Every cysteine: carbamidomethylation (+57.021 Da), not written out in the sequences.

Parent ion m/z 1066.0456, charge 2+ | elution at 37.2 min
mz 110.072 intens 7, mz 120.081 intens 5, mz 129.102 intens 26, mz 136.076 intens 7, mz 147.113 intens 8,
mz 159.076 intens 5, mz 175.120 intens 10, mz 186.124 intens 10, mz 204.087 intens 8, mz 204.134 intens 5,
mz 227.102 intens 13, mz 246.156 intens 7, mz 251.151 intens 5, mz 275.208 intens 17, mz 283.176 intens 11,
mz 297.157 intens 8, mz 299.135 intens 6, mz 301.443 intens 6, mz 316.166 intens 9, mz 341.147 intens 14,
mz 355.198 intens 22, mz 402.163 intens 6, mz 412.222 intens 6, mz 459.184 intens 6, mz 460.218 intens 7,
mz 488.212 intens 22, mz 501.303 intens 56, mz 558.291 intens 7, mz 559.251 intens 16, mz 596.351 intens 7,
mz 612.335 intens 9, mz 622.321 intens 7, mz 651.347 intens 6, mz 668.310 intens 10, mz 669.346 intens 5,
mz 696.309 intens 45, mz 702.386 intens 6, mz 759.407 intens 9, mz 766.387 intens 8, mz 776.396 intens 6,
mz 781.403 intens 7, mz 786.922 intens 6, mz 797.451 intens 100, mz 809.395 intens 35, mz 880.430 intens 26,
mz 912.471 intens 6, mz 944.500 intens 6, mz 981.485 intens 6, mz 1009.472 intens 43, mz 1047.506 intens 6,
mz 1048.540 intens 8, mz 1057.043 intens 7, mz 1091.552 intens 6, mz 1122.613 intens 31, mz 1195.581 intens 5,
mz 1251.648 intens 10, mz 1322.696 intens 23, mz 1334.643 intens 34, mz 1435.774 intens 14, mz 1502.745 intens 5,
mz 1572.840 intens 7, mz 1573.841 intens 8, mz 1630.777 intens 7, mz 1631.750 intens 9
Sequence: (+42.01)-SNPFAHLAEPLDPAQPEKK
Certainty: high
Modified residues: acetylation on the N-terminus; Precursor error: +1.0 ppm; Matched intensity: 79%; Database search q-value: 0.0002; Protein match: Cytoplasmic aconitate hydratase (ACO1, A0A9L0STE1); Protein positions: 119-137; Species: Equus caballus; Precursor neutral mass: 2130.077 Da; Residues whose order the peaks leave open: S1-N2, P10-L11, P13-Q15, P16-E17
Peak identities:
mz 110.072 intens 7 Imm-H, mz 120.081 intens 5 Imm-F, mz 129.102 intens 26 y1-18, mz 136.076 intens 7 ?, mz 147.113 intens 8 y1,
mz 159.076 intens 5 ?, mz 175.120 intens 10 ?, mz 186.124 intens 10 ?, mz 204.087 intens 8 ?, mz 204.134 intens 5 ?,
mz 227.102 intens 13 int(EP), mz 246.156 intens 7 ?, mz 251.151 intens 5 int(HL), mz 275.208 intens 17 y2, mz 283.176 intens 11 ?,
mz 297.157 intens 8 int(PAQ), mz 299.135 intens 6 ?, mz 301.443 intens 6 ?, mz 316.166 intens 9 int(PFA), mz 341.147 intens 14 b3,
mz 355.198 intens 22 int(PEK), mz 402.163 intens 6 ?, mz 412.222 intens 6 ?, mz 459.184 intens 6 ?, mz 460.218 intens 7 a4,
mz 488.212 intens 22 b4, mz 501.303 intens 56 y4, mz 558.291 intens 7 ?, mz 559.251 intens 16 b5, mz 596.351 intens 7 ?,
mz 612.335 intens 9 y5-17, mz 622.321 intens 7 int(PLDPAQ), mz 651.347 intens 6 int(PAQPEK), mz 668.310 intens 10 a6, mz 669.346 intens 5 ?,
mz 696.309 intens 45 b6, mz 702.386 intens 6 ?, mz 759.407 intens 9 ?, mz 766.387 intens 8 ?, mz 776.396 intens 6 ?,
mz 781.403 intens 7 a7, mz 786.922 intens 6 y14(2+), mz 797.451 intens 100 y7, mz 809.395 intens 35 b7, mz 880.430 intens 26 b8,
mz 912.471 intens 6 y8, mz 944.500 intens 6 y17(2+), mz 981.485 intens 6 ?, mz 1009.472 intens 43 b9, mz 1047.506 intens 6 ?,
mz 1048.540 intens 8 ?, mz 1057.043 intens 7 p-18(2+), mz 1091.552 intens 6 ?, mz 1122.613 intens 31 y10, mz 1195.581 intens 5 ?,
mz 1251.648 intens 10 y11, mz 1322.696 intens 23 y12, mz 1334.643 intens 34 b12, mz 1435.774 intens 14 y13, mz 1502.745 intens 5 ?,
mz 1572.840 intens 7 y14, mz 1573.841 intens 8 y14 iso1, mz 1630.777 intens 7 b15, mz 1631.750 intens 9 ?

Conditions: The sample under study is from Equus caballus. The study examines how the proteome and transcriptome of the equine embryo change during maternal recognition of pregnancy. Embryos were collected by uterine flushing from mares on days 10 to 13 after ovulation, and proteins were compared mainly between small (≤5 mm) and large (≥7 mm) embryos. Sample details: material: embryo (conceptus). The digestion used trypsin. Measured on Q Exactive HF (HCD).